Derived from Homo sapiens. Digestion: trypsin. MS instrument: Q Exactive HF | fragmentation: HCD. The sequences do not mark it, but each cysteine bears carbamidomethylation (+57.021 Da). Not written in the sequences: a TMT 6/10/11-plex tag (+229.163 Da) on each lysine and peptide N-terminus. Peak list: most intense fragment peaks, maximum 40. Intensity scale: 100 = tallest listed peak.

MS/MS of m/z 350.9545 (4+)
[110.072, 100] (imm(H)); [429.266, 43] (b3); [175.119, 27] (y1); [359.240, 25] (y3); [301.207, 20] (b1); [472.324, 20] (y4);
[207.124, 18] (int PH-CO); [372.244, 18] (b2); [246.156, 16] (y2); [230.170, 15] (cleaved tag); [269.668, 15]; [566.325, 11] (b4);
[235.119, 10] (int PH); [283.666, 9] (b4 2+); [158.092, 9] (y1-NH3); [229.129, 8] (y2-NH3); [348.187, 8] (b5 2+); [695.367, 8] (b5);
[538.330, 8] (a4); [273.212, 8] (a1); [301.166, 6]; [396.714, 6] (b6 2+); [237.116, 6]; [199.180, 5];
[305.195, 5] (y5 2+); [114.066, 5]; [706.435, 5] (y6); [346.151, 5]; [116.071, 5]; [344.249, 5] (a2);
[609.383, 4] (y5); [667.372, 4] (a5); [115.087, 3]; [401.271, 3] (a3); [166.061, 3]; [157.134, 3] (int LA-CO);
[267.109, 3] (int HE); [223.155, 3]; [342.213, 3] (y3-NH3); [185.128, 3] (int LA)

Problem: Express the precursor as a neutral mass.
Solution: 1399.789 Da, obtained as 4 × (m/z − 1.00728).

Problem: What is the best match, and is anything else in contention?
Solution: AAGHEPHLLAR [0.99]

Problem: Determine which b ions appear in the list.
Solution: b1, b2, b3, b4, b5 and b6.

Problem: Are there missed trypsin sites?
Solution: No site was missed.

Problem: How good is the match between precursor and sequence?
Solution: +0.1 ppm, based on a calculated m/z of 350.9545.

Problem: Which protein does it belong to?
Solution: 4-hydroxyphenylpyruvate dioxygenase-like protein (HPDL, Q96IR7), residues 299 to 309.